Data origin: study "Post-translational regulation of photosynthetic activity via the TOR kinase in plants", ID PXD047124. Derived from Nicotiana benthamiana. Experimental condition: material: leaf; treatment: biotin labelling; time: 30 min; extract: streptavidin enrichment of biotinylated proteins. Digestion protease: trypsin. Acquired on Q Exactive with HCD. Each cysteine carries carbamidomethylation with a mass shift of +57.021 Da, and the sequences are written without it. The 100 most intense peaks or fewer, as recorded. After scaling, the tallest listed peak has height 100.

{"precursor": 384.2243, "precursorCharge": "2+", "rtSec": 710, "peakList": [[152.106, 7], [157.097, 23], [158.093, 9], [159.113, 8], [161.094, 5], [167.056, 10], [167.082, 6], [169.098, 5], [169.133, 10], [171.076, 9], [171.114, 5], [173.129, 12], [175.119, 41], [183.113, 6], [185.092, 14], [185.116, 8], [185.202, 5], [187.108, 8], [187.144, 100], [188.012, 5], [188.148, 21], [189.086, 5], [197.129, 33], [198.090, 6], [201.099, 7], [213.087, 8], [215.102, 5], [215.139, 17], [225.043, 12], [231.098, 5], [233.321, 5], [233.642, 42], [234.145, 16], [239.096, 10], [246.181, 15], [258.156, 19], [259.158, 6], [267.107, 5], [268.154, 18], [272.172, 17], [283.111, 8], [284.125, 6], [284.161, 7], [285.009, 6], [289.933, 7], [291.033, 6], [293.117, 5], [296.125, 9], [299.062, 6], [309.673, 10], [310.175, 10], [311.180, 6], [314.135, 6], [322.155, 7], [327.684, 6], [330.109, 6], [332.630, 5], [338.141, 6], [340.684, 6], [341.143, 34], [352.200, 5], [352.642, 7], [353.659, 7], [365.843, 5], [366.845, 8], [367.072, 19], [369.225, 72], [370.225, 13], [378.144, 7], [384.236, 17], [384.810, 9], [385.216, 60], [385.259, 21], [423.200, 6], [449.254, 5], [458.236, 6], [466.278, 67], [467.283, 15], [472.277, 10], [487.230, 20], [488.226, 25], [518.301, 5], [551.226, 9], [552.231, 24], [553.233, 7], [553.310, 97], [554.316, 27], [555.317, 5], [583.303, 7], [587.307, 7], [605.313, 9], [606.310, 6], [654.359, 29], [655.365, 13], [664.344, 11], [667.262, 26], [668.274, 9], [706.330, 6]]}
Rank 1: LTSPPPR, 50%; or ITSPPPR, 50%
Observed mass: 766.434 Da
Interpreted peaks, assuming the first: a2 = 187.144, y5 = 553.310, y3 = 369.225, y4 = 466.278, y4(2+) = 233.642, y1 = 175.119, b2-H2O = 197.129, y6 = 654.359, y5+i = 554.316, SP-CO internal = 157.097, a2+i = 188.148, y5-H2O(2+) = 268.154, b2 = 215.139, y2 = 272.172, y4(2+)+i = 234.145, y4+i = 467.283, SP internal = 185.092, y6+i = 655.365, y3+i = 370.225, TS-H2O internal = 171.076, y1-NH3 = 158.093, b3-H2O = 284.161, SP-H2O internal = 167.082, y6(2+) = 327.684, y4-NH3 = 449.254, y5+2i = 555.317, TS internal = 189.086, y3-NH3 = 352.200, TS-CO internal = 161.094